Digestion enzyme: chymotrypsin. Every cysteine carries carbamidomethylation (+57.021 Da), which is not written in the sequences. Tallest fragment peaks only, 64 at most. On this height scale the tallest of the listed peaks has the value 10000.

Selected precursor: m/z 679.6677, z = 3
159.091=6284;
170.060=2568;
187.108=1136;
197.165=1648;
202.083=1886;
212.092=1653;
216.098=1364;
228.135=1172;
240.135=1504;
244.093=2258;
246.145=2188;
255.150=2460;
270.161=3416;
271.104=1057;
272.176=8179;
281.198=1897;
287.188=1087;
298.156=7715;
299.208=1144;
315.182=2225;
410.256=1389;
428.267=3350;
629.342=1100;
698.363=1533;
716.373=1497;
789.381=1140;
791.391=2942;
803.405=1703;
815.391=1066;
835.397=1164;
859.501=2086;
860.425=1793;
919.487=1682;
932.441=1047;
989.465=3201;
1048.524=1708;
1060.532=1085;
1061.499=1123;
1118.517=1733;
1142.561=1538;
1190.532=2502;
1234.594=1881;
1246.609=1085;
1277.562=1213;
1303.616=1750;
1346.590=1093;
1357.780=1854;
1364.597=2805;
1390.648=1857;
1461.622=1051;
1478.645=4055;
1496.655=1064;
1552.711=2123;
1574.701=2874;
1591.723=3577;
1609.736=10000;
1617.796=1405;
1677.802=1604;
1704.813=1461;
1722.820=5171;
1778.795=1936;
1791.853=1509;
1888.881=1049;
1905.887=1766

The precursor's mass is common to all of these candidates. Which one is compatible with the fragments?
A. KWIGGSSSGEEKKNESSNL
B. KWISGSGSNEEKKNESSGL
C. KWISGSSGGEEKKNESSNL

A, namely KWIGGSSSGEEKKNESSNL. Matched b and y ion counts: 21 for A, 9 for B and 18 for C.

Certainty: firm
Labelled peaks:
* 159.091 = imm(W)
* 202.083 = int SN
* 216.098 = int NE-CO
* 228.135 = y(2)-H2O
* 244.093 = int NE
* 246.145 = y(2)
* 287.188 = a(2)
* 298.156 = b(2)-NH3
* 315.182 = b(2)
* 410.256 = b(3)-H2O
* 428.267 = b(3)
* 629.342 = b(6)
* 698.363 = b(7)-H2O
* 716.373 = b(7)
* 791.391 = y(7)
* 803.405 = b(8)
* 860.425 = b(9)
* 919.487 = y(8)
* 989.465 = b(10)
* 1048.524 = y(9)
* 1118.517 = b(11)
* 1234.594 = y(11)
* 1246.609 = b(12)
* 1303.616 = y(12)-H2O
* 1390.648 = y(13)-H2O
* 1552.711 = y(15)
* 1591.723 = y(16)-H2O
* 1609.736 = y(16)
* 1617.796 = b(15)
* 1704.813 = b(16)
* 1722.820 = y(17)
* 1791.853 = b(17)
* 1888.881 = b(18)-NH3
* 1905.887 = b(18)